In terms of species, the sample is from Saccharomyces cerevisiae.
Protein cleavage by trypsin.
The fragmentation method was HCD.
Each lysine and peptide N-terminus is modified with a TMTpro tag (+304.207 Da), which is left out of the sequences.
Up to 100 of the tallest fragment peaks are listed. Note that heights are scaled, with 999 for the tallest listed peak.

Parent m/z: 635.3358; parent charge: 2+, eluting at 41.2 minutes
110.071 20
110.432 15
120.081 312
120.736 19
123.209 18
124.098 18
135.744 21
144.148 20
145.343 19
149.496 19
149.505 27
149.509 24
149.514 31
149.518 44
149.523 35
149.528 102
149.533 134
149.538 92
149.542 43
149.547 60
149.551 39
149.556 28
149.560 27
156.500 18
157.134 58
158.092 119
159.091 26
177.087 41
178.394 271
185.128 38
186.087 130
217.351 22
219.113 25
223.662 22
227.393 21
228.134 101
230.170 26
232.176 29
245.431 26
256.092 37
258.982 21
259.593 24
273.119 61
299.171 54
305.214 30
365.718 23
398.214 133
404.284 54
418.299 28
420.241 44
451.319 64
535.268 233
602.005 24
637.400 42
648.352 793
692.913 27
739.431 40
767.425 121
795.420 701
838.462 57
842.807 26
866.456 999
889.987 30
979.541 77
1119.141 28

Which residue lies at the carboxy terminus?
Serine [S].

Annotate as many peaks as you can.
y2 +AS = 177.087, b1 +D = 420.241, b2 +D = 535.268, b3 +L = 648.352, b4 +F = 795.420, b5 +A = 866.456, b6 +I = 979.541, y3-H2O = 273.119, a4 = 767.425, a5 = 838.462, int AI-CO = 157.134, int NA-CO = 158.092, int AI = 185.128, int NA = 186.087, int FA = 219.113, int IN = 228.134, int AIN = 299.171, imm. F = 120.081, intact tag = 305.214

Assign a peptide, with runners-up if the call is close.
DDLFAINAS
Match probability: 99%

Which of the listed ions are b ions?
b1, b2, b3, b4, b5 and b6.